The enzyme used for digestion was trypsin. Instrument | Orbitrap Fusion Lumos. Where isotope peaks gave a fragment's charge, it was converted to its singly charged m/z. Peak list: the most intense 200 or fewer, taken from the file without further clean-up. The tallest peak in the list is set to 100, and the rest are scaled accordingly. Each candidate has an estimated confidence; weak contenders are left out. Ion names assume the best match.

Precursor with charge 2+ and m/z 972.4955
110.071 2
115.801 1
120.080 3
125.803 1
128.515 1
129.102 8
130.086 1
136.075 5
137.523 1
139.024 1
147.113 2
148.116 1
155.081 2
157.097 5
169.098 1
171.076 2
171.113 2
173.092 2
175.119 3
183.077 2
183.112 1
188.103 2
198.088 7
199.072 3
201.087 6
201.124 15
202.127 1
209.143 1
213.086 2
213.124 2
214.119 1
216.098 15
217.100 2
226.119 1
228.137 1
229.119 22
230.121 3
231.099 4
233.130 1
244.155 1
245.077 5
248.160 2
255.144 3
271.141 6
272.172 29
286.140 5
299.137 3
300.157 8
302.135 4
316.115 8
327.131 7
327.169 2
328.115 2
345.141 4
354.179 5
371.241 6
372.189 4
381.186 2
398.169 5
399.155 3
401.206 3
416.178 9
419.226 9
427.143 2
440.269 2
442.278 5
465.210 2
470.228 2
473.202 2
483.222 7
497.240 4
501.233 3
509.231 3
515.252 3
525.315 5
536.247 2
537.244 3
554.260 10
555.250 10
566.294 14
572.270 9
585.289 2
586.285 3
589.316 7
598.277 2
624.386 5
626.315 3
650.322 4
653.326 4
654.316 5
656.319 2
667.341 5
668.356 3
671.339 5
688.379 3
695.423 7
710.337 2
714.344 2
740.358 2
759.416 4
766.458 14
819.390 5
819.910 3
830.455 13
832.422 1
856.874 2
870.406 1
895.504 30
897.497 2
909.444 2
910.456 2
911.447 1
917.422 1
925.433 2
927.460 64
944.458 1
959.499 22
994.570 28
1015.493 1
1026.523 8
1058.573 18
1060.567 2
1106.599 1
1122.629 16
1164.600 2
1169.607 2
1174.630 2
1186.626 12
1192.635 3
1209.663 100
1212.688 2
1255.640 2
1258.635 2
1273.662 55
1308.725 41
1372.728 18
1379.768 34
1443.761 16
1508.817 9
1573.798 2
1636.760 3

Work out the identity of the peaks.
ion	m/z
a2	129.102
b2	157.097
y1	175.119
y2-NH3	255.144
b3	271.141
y2	272.172
internal EAV	300.157
internal TEA	302.135
internal NTE-H2O	327.131
internal NTE	345.141
b4-H2O	354.179
y3	371.241
b4	372.189
internal TEAV	401.206
internal NTEA	416.178
y4	442.278
b5-H2O	483.222
b5	501.233
y5-CH4SO	525.315
b6-H2O	554.260
b6-NH3	555.250
b6	572.270
y5	589.316
y6-CH4SO	624.386
b7-H2O	653.326
b7-NH3	654.316
b7	671.339
y6	688.379
y7-CH4SO	695.423
b8-H2O	740.358
y7	759.416
y8-CH4SO	766.458
y8	830.455
y9-CH4SO	895.504
y9	959.499
y10-CH4SO	994.570
y10	1058.573
y11-CH4SO	1122.629
y11-NH3	1169.607
y11	1186.626
y12-CH4SO	1209.663
y12-H2O	1255.640
y12	1273.662
y13-CH4SO	1308.725
y13	1372.728
y14-CH4SO	1379.768
y14	1443.761
y15-CH4SO	1508.817

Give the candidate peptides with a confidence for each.
GVNTEAVSQVEAAVM(ox)AVPR - 99%